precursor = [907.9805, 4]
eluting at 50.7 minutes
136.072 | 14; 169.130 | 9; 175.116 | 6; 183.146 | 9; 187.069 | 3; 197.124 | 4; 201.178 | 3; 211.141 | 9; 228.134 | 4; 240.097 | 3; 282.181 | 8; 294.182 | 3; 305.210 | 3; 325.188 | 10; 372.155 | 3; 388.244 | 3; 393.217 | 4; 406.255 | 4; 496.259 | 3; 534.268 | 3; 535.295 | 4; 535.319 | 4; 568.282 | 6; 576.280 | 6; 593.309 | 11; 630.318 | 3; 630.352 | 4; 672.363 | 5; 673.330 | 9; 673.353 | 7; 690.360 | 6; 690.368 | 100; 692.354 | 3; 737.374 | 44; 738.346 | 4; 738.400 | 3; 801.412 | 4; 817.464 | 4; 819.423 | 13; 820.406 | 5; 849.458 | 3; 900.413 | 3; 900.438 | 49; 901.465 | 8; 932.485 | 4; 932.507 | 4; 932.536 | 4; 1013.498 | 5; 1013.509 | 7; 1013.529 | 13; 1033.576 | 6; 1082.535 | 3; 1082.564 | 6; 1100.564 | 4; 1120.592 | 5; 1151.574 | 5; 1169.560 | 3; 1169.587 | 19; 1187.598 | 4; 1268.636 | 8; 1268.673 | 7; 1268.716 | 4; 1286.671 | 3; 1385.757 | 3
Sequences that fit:
  (+304.21)-TESDYLSSVVQPLAPVQGGEFSTLEPPSFSR - 90%
PTMs: an iTRAQ 8-plex tag on the N-terminus | Elemental formula: C155[13C]7H250N39[15N]O54 | Calculated monoisotopic mass: 3627.8251 Da | Intensity explained: 27% | Measured neutral mass: 3627.893 Da
Interpreted peaks:
- y1, 175.116
- int(PLA), 282.181
- int(VQP), 325.188
- int(QGGE), 372.155
- b1, 406.255
- y4, 496.259
- b2, 535.295
- y5-NH3, 576.280
- y5, 593.309
- y6-NH3, 673.330
- y6, 690.360
- b4, 737.374
- b5, 900.413
- y8, 932.485
- b6, 1013.509
- b7-H2O, 1082.535
- b8-H2O, 1169.560
- b9-H2O, 1268.636

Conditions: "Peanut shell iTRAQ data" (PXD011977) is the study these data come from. Organism: Arachis hypogaea. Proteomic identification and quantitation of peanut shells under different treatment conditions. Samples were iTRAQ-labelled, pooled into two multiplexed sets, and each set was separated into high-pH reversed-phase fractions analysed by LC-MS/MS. Experimental condition: run type: fraction series; material: shell; extract: high-pH reversed-phase peptide fraction; itraq channels: mixed treatment conditions. Proteins were digested with trypsin. What were the spectra measured on? TripleTOF 5600.